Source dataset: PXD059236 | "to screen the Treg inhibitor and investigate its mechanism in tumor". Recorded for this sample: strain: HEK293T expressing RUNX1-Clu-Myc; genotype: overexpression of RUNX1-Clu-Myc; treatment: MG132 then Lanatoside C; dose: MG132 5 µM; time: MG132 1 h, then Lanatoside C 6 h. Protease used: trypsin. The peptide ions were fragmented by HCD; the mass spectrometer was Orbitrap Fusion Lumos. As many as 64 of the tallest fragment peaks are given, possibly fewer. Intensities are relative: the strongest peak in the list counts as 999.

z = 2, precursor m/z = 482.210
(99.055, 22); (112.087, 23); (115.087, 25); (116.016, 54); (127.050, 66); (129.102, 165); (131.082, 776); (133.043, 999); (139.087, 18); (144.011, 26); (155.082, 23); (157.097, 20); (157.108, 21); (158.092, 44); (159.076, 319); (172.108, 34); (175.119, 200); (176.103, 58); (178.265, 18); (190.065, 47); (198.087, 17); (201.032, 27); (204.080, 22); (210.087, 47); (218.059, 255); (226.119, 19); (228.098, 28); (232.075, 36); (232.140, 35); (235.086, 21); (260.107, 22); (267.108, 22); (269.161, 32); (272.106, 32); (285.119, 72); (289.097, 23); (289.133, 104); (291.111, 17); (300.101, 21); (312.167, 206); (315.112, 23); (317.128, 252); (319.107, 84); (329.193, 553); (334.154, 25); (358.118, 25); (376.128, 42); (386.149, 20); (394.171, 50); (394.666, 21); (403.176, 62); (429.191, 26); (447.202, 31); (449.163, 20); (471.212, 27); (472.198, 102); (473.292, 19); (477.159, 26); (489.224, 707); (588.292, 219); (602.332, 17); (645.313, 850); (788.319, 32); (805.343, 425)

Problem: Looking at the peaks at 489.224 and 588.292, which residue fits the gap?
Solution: Gap 99.068: valine (V), residue mass 99.068.

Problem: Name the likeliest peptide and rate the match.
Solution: SAC[Carbamidomethyl]GVC[Carbamidomethyl]PGR
Confidence: near certain

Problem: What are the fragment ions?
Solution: 175.119 -> y1, 232.140 -> y2, 329.193 -> y3, 489.224 -> y4, 588.292 -> y5, 645.313 -> y6, 805.343 -> y7, 403.176 -> y7²⁺, 159.076 -> b2, 319.107 -> b3, 376.128 -> b4, 157.108 -> y1-H2O, 158.092 -> y1-NH3, 312.167 -> y3-NH3, 471.212 -> y4-H2O, 472.198 -> y4-NH3, 788.319 -> y7-NH3, 394.666 -> y7-NH3²⁺, 358.118 -> b4-H2O, 131.082 -> a2, 291.111 -> a3, 129.102 -> internal GV-CO, 155.082 -> internal PG, 157.097 -> internal GV, 190.065 -> internal C[Carbamidomethyl]G-CO, 204.080 -> internal AC[Carbamidomethyl]-CO, 218.059 -> internal C[Carbamidomethyl]G, 232.075 -> internal AC[Carbamidomethyl], 260.107 -> internal VC[Carbamidomethyl], 289.097 -> internal AC[Carbamidomethyl]G, 315.112 -> internal C[Carbamidomethyl]PG, 317.128 -> internal C[Carbamidomethyl]GV, 477.159 -> internal C[Carbamidomethyl]GVC[Carbamidomethyl], 112.087 -> Imm-R-NH3, 133.043 -> Imm-C(cam)